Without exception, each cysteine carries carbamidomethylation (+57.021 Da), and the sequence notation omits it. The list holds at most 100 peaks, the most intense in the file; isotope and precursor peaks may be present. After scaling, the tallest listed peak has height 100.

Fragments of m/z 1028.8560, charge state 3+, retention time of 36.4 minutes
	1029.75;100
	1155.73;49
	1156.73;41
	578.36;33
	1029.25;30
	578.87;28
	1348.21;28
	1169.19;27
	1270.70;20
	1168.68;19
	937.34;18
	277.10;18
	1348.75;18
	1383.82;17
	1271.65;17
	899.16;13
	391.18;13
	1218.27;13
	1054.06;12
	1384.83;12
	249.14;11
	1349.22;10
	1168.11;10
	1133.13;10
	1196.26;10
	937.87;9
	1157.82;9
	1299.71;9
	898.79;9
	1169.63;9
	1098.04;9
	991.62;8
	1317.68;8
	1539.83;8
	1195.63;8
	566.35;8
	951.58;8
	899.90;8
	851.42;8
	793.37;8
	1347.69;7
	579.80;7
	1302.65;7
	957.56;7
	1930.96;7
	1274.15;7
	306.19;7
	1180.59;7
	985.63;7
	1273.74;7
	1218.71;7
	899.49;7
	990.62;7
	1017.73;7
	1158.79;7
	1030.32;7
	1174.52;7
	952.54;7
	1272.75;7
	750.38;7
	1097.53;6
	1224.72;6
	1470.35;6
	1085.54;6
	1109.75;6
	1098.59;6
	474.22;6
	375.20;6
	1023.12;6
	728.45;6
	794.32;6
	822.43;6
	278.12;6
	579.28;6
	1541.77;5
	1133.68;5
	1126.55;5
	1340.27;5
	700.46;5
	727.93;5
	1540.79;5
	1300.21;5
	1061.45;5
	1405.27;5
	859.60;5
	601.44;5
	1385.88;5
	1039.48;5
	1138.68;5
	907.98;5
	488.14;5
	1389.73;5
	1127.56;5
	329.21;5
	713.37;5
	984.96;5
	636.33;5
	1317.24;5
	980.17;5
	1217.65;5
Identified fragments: 1155.73 (y10+), 1156.73 (y10+ M+1), 578.36 (y10++), 1270.70 (y11+), 277.10 (b2+), 1383.82 (y12+), 1271.65 (y11+ M+1), 391.18 (b3+), 1384.83 (y12+ M+1), 249.14 (a2+), 1168.11 (y22++), 851.42 (b16++), 750.38 (b6+), 1023.12 (p-H2O+++), 601.44 (y5+), 1138.68 (y10-NH3+), 907.98 (b17++), 488.14 (b4+), 984.96 (y18++), 1217.65 (y23++)
Proposed peptide: FENPYVAASHGTVDNVIDPAETRPMLIK
P(correct): 90%
PTMs: none
Monoisotopic mass: 3083.5386 Da
Backbone bonds with an ion: 10 of 27
Protein: Carboxyl transferase (Nmar_0272, A9A340)
Taxon: Nitrosopumilus maritimus
Measured neutral mass: 3083.546 Da
Order not fixed by the main ion series: F1-E2, A7-H10, G11-V16, P19-R23, P24-K28

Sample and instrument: This sample is of Nitrosopumilus maritimus SCM1 origin. The sample: strain: SCM1; material: whole cells; medium: trace metal clean medium with 1 mM ammonia. Proteolysis was carried out with trypsin. Data acquired on Orbitrap Fusion. Fragment masses are of low resolution, good to about 0.5 m/z.